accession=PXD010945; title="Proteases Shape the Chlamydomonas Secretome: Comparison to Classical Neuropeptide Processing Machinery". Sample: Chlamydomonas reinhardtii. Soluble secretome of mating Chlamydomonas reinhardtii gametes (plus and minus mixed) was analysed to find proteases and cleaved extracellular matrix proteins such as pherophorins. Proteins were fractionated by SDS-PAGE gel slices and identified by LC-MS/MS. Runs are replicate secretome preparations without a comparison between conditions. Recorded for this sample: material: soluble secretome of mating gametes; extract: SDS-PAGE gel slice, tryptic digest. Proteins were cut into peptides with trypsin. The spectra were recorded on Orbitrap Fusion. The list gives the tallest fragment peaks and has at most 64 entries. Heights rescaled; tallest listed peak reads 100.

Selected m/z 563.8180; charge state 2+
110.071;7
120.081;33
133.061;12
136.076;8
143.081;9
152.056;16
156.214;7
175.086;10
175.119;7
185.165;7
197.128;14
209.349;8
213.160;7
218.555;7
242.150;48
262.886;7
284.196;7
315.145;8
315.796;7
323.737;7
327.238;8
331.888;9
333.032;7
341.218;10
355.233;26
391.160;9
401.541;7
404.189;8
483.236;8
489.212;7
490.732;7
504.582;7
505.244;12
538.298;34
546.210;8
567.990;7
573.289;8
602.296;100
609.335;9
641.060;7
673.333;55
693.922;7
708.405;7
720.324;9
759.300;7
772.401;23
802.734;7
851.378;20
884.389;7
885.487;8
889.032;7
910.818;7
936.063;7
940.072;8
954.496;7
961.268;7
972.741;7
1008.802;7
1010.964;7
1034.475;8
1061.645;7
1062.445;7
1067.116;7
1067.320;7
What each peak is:
505.244,y5
602.296,y6
673.333,y7
772.401,y8
885.487,y9
143.081,b2
242.150,b3
355.233,b4
391.160,y4-NH3
538.298,y6-CH4SO
609.335,y7-CH4SO
708.405,y8-CH4SO
327.238,a4
284.196,internal-AVL
Suggested sequence: AAVLVAPPGM[Oxidation]GK
Probability: 99%
Modified residues: oxidation on M10 | Formula: C50H87N13O14S | Backbone bonds with an ion: 6 of 11 | Species: Chlamydomonas reinhardtii | Measured neutral mass: 1125.621 Da | Stretches of unproven order: P8-K12